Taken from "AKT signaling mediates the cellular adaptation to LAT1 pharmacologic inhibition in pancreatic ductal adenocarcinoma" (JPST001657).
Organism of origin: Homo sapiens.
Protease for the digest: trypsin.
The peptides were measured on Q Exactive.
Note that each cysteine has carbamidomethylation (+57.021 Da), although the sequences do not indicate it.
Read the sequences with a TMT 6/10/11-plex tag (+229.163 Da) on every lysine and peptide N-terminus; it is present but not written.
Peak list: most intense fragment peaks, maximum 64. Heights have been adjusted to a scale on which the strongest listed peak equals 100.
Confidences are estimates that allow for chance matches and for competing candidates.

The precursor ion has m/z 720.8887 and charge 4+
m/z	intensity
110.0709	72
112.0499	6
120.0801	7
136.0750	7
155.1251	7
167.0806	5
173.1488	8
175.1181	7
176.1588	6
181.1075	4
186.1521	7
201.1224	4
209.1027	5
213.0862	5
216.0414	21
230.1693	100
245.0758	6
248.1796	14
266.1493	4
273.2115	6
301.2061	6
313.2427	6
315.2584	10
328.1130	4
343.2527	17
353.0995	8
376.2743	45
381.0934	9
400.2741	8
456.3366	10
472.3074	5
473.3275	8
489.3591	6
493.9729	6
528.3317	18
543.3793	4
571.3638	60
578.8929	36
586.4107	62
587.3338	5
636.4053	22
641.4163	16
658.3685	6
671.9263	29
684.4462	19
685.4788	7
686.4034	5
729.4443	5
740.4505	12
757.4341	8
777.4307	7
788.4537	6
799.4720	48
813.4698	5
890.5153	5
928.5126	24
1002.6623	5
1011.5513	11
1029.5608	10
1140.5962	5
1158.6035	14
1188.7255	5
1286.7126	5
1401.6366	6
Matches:
#1 LLDIDETEY(ph)HADGGKVPIK (very strong, 98%)
PTMs: phosphorylation on Y9
Elemental formula: C118[13C]12H210N26[15N]3O41P
Calculated mass: 2879.5290 Da
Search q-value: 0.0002
Organism: Homo sapiens
Ions assigned: whole tag = 230.1693; imm(H) = 110.0709; y(3) = 586.4107; b(3) = 571.3638; b(5) = 799.4720; y(1) = 376.2743; y(7)^2 = 578.8929; y(9)^2 = 671.9263; b(6) = 928.5126; y(8)^2 = 636.4053; imm(Y(ph)) = 216.0414; b(4) = 684.4462; b(1) = 343.2527; b(8) = 1158.6035; y(10)^2 = 740.4505; b(7)-H2O = 1011.5513; a(1) = 315.2584; b(7) = 1029.5608; b(2) = 456.3366; Y(ph)H internal = 381.0934; Y(ph)H-CO internal = 353.0995; y(4) = 685.4788; imm(Y) = 136.0750; y(10)^3 = 493.9729; y(2) = 489.3591; b(9) = 1401.6366; DE internal = 245.0758; GGK internal = 472.3074; b(8)-H2O = 1140.5962; DGGK internal = 587.3338; HA internal = 209.1027; HA-CO internal = 181.1075